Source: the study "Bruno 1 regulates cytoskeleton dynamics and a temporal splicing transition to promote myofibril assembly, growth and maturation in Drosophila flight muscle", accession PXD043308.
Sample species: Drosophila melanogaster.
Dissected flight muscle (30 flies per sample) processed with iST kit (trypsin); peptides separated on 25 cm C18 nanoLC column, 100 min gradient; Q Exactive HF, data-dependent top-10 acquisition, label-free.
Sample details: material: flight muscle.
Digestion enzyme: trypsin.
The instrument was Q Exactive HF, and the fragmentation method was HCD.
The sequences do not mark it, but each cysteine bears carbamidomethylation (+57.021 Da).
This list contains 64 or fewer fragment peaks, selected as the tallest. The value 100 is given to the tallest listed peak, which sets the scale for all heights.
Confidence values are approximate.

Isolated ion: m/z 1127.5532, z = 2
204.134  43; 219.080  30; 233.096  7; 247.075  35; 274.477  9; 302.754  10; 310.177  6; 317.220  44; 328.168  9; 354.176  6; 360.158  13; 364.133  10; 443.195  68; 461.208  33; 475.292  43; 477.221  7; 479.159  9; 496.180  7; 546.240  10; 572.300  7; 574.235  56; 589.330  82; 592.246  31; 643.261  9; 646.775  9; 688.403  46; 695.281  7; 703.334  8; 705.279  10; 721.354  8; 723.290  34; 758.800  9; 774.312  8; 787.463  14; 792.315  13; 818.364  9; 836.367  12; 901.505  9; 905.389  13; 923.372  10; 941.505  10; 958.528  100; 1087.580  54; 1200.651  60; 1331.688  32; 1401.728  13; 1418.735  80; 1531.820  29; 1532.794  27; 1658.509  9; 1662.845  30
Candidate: DMITMMLSMLEGNVVNGTIGK
ID confidence: confident
Modified residues: none
Mass error: +1.8 ppm
Intensity explained: 85%
Annotation:
y(2)	204.134
a(2)	219.080
int. TM	233.096
b(2)	247.075
y(3)	317.220
b(3)	360.158
int. TMM	364.133
b(4)-H2O	443.195
b(4)	461.208
y(5)	475.292
int. MITM	477.221
y(6)-NH3	572.300
b(5)-H2O	574.235
y(6)	589.330
b(5)	592.246
y(7)	688.403
b(6)-H2O	705.279
b(6)	723.290
y(8)	787.463
b(7)-H2O	818.364
b(7)	836.367
y(9)	901.505
b(8)-H2O	905.389
y(10)-NH3	941.505
y(10)	958.528
y(11)	1087.580
y(12)	1200.651
y(13)	1331.688
y(14)-NH3	1401.728
y(14)	1418.735
y(15)	1531.820
y(16)	1662.845